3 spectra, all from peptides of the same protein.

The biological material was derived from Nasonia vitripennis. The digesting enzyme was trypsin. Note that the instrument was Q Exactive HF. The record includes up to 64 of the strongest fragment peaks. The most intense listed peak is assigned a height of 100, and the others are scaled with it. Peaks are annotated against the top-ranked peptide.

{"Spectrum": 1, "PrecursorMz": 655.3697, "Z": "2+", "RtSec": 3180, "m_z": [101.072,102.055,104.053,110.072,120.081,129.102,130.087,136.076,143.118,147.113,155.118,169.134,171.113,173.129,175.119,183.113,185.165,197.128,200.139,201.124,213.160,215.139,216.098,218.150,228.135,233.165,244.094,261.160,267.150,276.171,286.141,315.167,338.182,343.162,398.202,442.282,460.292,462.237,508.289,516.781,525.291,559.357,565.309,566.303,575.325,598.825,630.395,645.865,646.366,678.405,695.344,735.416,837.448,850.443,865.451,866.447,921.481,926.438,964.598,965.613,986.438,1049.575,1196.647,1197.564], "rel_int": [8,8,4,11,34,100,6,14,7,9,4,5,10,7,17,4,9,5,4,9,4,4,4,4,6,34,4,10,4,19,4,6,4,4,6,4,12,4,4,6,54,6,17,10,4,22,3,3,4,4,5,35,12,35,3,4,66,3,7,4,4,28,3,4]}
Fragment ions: 120.081 [imm. F] | 136.076 [imm. Y] | 175.119 [y1] | 200.139 [int. KA] | 228.135 [int. GLG] | 233.165 [a2] | 244.094 [int. ADG] | 261.160 [b2] | 276.171 [int. FK] | 315.167 [int. KAD] | 338.182 [y2] | 442.282 [b4-H2O] | 460.292 [b4] | 462.237 [int. FKAD] | 508.289 [y4] | 516.781 [y10-NH3²⁺] | 525.291 [y10²⁺] | 565.309 [y5] | 575.325 [b5] | 598.825 [y11²⁺] | 646.366 [parent-H2O²⁺] | 735.416 [y7] | 850.443 [y8] | 921.481 [y9] | 1049.575 [y10] | 1196.647 [y11]
First choice: IFKADGLGGLYR
Assignment confidence: 99%
Likely interfering peptide: LGDGMTGIANYAK/2 at m/z 655.82, with 147.113 [y1] | 171.113 [b2] | 218.150 [y2] | 286.141 [b3] | 343.162 [b4] | 837.448 [y8] | 1197.564 [y12]

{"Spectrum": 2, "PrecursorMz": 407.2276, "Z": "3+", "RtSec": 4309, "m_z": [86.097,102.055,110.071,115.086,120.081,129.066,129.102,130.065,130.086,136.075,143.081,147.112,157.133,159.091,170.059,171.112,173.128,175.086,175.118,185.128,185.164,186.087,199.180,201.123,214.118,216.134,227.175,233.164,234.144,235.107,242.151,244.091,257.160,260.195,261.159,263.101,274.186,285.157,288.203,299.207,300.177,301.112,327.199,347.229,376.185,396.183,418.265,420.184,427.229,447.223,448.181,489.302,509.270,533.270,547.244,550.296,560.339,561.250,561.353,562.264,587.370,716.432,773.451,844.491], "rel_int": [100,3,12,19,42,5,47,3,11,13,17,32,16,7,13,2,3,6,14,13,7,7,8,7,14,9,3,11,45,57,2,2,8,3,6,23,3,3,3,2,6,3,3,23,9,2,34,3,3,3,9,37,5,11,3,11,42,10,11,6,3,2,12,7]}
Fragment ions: 86.097 [imm. L/I] | 115.086 [int. AA-CO] | 120.081 [imm. F] | 129.066 [int. AG] | 129.102 [y1-H2O] | 130.086 [y1-NH3] | 143.081 [int. AA] | 147.112 [y1] | 157.133 [int. IA-CO] | 171.112 [int. VA] | 185.128 [int. IA] | 186.087 [int. AGG] | 201.123 [y4-NH3²⁺] | 214.118 [int. GGV] | 216.134 [y2-H2O] | 233.164 [int. FI-CO] | 234.144 [y2] | 235.107 [a2] | 242.151 [int. IAG] | 261.159 [int. FI] | 263.101 [b2] | 285.157 [int. AGGV] | 327.199 [int. AAAI] | 347.229 [y3] | 376.185 [b3] | 418.265 [y4] | 447.223 [b4] | 489.302 [y5] | 560.339 [y6] | 716.432 [y8] | 773.451 [y9] | 844.491 [y10]
First choice: DFIAGGVAAAISK
Assignment confidence: 99%

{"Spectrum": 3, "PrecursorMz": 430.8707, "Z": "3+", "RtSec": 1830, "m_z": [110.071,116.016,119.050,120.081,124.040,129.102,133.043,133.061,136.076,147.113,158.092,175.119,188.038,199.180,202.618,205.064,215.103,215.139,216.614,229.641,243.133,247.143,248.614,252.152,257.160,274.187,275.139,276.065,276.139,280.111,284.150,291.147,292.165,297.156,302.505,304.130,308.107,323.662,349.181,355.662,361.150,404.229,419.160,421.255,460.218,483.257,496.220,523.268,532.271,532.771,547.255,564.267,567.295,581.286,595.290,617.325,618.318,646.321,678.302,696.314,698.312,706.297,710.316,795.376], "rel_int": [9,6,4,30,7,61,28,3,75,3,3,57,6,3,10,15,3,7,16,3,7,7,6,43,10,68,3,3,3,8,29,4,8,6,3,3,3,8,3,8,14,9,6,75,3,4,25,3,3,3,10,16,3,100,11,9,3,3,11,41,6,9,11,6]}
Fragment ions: 120.081 [imm. F] | 133.043 [imm. C(cam)] | 136.076 [imm. Y] | 158.092 [y1-NH3] | 175.119 [y1] | 202.618 [y3-NH3²⁺] | 205.064 [int. GM[Oxidation]] | 215.103 [int. VD] | 247.143 [int. FV] | 248.614 [b4²⁺] | 257.160 [y2-NH3] | 274.187 [y2] | 275.139 [b2-NH3] | 276.065 [int. DC[Carbamidomethyl]] | 280.111 [int. C[Carbamidomethyl]F-CO] | 291.147 [y4²⁺] | 292.165 [b2] | 304.130 [int. GM[Oxidation]V] | 308.107 [int. C[Carbamidomethyl]F] | 355.662 [b6²⁺] | 404.229 [y3-NH3] | 419.160 [int. GM[Oxidation]VD] | 421.255 [y3] | 496.220 [b4] | 532.271 [y9-CH4SO²⁺] | 532.771 [y9-CH4SO²⁺ 13C] | 564.267 [y9²⁺] | 567.295 [a5] | 581.286 [y4] | 595.290 [b5] | 646.321 [b6-CH4SO] | 678.302 [y5-H2O] | 696.314 [y5] | 710.316 [b6] | 795.376 [y6]
First choice: YKGM[Oxidation]VDC[Carbamidomethyl]FVR
Assignment confidence: 99%

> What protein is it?
ADP/ATP translocase (100117058, A0A7M7LMK5).

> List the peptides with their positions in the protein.
DFIAGGVAAAISK (13-25), YKGMVDCFVR (53-62), IFKADGLGGLYR (166-177).

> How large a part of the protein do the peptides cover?
Residue count: 35 covered of 300 total (12%).